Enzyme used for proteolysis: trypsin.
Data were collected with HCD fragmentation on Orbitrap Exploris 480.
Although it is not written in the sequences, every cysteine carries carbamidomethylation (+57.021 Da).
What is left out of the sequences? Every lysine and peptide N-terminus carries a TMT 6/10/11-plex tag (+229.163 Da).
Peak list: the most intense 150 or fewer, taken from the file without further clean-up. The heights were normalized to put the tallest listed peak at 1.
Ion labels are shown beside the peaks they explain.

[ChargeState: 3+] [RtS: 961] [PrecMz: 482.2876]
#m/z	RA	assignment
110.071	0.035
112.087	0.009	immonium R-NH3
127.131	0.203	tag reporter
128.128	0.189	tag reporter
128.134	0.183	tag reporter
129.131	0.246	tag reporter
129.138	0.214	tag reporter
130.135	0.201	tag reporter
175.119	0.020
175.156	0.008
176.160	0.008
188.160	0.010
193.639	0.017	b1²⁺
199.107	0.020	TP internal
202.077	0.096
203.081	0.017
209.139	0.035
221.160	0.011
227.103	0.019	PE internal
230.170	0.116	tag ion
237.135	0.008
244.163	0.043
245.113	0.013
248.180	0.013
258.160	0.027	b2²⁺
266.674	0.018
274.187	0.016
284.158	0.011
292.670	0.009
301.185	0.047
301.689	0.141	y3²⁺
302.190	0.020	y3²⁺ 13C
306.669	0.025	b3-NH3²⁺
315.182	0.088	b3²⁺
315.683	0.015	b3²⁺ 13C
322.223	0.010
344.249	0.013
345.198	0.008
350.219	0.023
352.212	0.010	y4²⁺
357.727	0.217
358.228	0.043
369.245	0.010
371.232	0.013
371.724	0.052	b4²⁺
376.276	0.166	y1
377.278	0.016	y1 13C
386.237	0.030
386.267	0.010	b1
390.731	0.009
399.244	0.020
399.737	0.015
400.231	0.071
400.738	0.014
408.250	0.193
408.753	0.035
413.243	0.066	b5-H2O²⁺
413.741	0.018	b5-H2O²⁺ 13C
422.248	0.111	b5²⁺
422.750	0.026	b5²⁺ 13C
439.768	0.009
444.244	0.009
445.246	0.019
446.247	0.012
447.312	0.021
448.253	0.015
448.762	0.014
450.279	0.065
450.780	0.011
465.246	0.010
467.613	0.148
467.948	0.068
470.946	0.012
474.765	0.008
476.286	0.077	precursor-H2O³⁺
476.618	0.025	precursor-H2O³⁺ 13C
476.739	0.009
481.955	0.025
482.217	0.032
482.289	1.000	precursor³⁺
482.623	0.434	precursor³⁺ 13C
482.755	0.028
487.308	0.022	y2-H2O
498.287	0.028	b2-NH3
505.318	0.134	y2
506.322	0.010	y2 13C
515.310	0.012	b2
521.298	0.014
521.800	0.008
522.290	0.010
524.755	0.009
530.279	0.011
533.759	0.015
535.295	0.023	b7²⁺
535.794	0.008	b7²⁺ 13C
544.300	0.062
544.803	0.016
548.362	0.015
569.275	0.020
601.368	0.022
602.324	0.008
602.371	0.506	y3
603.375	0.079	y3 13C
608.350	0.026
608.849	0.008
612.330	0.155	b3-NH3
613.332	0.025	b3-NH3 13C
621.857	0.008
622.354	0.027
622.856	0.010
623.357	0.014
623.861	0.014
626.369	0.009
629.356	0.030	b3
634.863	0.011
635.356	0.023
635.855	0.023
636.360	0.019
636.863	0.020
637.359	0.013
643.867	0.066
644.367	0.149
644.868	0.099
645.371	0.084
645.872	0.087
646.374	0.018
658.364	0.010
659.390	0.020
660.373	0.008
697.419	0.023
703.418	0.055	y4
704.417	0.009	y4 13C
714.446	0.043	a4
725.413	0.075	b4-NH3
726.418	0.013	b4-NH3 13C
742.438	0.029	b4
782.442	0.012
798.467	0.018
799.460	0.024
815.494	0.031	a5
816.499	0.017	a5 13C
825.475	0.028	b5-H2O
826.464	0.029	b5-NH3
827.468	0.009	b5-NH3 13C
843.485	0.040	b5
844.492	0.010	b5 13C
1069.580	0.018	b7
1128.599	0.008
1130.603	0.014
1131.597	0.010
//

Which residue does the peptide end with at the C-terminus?
Lysine, i.e. K.

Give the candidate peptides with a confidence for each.
RENLTPEK (very high, 99%)

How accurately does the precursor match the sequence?
Error -2.9 ppm vs. calculated m/z 482.2890.

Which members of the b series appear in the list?
b1, b2, b3, b4, b5 and b7.

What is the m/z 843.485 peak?
At m/z 843.485 the ion is b5, which denotes the first 5 residues (RENLT), charge 1+.